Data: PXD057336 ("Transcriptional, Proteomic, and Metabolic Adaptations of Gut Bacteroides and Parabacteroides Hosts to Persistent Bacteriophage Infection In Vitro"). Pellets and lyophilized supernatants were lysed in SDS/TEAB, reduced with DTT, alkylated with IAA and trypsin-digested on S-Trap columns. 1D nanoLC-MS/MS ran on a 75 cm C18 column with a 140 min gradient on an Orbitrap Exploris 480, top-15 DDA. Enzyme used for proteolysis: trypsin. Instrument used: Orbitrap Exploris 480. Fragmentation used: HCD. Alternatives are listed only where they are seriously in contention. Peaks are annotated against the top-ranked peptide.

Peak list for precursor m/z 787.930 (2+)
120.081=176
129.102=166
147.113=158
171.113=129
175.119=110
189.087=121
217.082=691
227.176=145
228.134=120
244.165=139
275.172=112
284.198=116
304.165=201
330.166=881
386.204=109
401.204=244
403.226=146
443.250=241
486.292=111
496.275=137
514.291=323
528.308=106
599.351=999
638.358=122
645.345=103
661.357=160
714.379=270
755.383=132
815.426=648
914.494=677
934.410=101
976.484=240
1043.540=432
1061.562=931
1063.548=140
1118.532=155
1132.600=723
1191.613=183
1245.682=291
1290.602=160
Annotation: {"y1": 147.113, "y2": 275.172, "y3": 403.226, "y5": 599.351, "y6": 714.379, "y7": 815.426, "y8": 914.494, "y9": 1061.562, "y10": 1132.600, "y11": 1245.682, "b2": 217.082, "b3": 330.166, "b4": 443.250, "b5": 514.291, "b6": 661.357, "y1-H2O": 129.102, "y3-NH3": 386.204, "b5-H2O": 496.275, "a2": 189.087, "a5": 486.292, "internal IL": 227.176, "internal VQ": 228.134, "F immonium": 120.081}
Call: SEILAFVTDPVQQK
Confidence: 90%
Modified residues: none; Formula: C71H115N17O23; Matched intensity: 75%; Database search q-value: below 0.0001